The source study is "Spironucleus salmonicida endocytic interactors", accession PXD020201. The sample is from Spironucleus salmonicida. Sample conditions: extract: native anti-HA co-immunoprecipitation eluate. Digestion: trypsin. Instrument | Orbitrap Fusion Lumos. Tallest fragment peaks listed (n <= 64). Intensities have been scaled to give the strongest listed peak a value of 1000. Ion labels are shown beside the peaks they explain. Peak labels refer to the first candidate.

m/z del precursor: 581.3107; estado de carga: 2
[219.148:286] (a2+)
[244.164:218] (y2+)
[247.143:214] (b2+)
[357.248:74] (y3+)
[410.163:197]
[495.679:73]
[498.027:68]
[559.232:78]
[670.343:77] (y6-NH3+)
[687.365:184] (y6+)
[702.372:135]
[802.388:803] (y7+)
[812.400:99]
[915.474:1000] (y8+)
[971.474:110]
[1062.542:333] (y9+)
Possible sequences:
1. VFIDQSDLPK 99%
Elemental formula: C53H84N12O17; Theoretical neutral mass: 1160.6077 Da; Mass error: -0.8 ppm; Matched intensity: 81%; Bond coverage: 6 of 9; Species: Spironucleus salmonicida; Precursor neutral mass: 1160.607 Da; Order taken from the database: Q5-D7, P9-K10